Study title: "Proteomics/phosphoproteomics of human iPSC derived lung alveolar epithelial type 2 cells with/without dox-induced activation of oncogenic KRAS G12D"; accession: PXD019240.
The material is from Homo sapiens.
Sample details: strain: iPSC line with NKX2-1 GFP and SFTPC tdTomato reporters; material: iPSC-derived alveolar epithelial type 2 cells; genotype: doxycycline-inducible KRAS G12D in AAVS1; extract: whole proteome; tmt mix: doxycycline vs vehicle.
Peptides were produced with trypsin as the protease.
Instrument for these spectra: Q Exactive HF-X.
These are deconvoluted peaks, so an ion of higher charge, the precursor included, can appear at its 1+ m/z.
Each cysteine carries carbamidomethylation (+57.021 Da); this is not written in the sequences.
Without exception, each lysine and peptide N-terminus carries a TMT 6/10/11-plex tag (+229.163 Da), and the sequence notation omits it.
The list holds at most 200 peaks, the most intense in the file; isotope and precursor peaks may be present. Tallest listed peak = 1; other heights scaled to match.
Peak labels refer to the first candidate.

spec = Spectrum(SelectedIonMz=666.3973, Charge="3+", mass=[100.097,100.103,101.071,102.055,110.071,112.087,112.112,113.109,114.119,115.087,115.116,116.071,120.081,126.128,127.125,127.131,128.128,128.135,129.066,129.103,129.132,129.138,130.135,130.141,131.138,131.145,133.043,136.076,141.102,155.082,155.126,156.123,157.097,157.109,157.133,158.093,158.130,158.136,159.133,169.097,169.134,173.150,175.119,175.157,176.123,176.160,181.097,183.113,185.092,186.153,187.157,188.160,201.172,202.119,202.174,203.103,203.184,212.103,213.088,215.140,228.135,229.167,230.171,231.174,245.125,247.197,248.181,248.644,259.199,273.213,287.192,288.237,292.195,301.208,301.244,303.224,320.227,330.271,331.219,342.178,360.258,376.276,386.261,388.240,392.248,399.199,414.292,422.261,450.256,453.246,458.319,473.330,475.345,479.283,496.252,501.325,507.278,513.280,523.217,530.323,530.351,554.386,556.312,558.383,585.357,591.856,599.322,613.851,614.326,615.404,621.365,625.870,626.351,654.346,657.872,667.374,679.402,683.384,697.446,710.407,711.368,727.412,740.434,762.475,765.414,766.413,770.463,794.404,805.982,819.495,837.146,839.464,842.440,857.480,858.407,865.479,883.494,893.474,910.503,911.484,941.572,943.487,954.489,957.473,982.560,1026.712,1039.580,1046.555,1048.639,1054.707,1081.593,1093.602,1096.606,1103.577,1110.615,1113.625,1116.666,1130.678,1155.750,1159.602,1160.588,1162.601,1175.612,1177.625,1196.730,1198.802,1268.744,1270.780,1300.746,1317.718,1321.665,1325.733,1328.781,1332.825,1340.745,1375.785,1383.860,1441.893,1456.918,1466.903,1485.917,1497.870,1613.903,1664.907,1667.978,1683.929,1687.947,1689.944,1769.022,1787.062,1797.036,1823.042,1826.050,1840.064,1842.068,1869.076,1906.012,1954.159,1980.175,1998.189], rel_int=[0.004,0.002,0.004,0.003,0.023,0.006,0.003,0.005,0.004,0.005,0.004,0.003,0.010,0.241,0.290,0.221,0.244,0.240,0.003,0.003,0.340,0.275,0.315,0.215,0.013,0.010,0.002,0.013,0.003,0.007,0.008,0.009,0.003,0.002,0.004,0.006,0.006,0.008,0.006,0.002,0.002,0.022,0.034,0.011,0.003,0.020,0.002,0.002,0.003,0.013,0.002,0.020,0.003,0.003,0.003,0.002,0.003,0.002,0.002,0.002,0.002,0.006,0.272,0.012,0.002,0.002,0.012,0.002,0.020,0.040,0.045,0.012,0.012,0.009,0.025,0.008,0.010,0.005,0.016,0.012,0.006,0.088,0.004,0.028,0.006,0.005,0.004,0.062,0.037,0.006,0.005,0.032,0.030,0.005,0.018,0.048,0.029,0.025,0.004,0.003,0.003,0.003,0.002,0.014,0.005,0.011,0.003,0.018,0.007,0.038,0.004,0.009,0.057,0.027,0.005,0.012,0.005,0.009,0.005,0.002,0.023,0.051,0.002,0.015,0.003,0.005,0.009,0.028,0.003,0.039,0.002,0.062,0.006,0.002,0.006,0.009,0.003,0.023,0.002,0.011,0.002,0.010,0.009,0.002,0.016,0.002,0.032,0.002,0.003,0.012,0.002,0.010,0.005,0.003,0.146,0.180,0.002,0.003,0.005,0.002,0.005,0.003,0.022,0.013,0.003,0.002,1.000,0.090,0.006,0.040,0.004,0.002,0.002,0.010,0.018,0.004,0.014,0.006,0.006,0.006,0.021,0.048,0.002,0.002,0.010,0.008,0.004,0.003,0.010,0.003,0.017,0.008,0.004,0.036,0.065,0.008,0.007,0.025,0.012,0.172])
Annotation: 175.119: y(1) +R, 513.280: y(5), 614.326: y(6) +T, 727.412: y(7) +I, 842.440: y(8) +D, 943.487: y(9) +T, 1300.746: y(10) +K, 331.219: b(1) +T, 388.240: b(2) +G, 501.325: b(3) +L, 697.446: b(5) +PV, 1054.707: b(6) +K, 1155.750: b(7) +T, 1270.780: b(8) +D, 1383.860: b(9) +I, 157.109: y(1)-H2O, 158.093: y(1)-NH3, 245.125: y(2)-NH3, 342.178: y(3)-NH3, 399.199: y(4)-NH3, 496.252: y(5)-NH3, 1466.903: b(10)-H2O, 303.224: a(1), 473.330: a(3), 1026.712: a(6), 112.087: imm. R-NH3, 230.171: whole tag, 126.128: reporter ion, 127.125: reporter ion, 127.131: reporter ion, 128.128: reporter ion, 128.135: reporter ion, 129.132: reporter ion, 129.138: reporter ion, 130.135: reporter ion, 130.141: reporter ion, 131.138: reporter ion, 131.145: reporter ion, 176.123: y(1) M+1, 231.174: whole tag M+1
Candidate: TGLPVKTDITPGPSR (high)
Calculated monoisotopic mass: 1996.1723 Da
Mass error: -1.1 ppm
Intensity explained: 49%
Bond coverage: 10 of 14
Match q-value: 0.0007
Protein match: Basic helix-loop-helix ARNT-like protein 1 (BMAL1, O00327)
Protein's organism: Homo sapiens